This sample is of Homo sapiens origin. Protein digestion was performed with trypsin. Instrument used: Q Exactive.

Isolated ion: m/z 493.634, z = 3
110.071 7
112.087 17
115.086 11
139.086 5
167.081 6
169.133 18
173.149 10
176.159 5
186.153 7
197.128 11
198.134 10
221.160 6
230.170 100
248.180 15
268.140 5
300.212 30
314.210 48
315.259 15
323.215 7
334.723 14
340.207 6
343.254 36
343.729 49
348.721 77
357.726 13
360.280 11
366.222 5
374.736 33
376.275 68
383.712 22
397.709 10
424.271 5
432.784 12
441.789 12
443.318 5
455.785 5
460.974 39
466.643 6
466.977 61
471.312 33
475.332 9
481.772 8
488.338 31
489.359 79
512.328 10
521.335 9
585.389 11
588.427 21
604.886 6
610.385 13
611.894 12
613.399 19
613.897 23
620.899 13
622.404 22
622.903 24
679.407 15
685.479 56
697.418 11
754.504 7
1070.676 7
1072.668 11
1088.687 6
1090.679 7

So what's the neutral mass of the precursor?
The calculation (m/z − 1.00728) × 3 returns 1477.880 Da.

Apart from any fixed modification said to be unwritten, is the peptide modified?
Yes, the peptide carries a TMT 6/10/11-plex tag on the N-terminus, phosphorylation on S4 and a TMT 6/10/11-plex tag on K8.

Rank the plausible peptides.
(+229.16)-LQRS(+79.97)PVLK(+229.16), probability 0.99

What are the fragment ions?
{"112.09": "Imm-R-NH3", "230.17": "whole tag", "314.21": "b3^2+", "315.26": "a1", "343.25": "b1", "348.72": "b4-H3PO4^2+", "376.28": "y1", "397.71": "b4^2+", "443.32": "a2", "460.97": "precursor-H3PO4^3+", "471.31": "b2", "489.36": "y2", "588.43": "y3", "610.39": "b3-NH3", "685.48": "y4", "754.50": "y5-H3PO4"}

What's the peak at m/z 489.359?
The ion at m/z 489.359 is y2, corresponding to the last 2 residues (LK), charge 1+.

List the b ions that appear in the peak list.
b1, b2, b3 and b4.

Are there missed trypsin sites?
No cut occurred after R3, so the count is 1.

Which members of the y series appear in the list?
y1, y2, y3 and y4.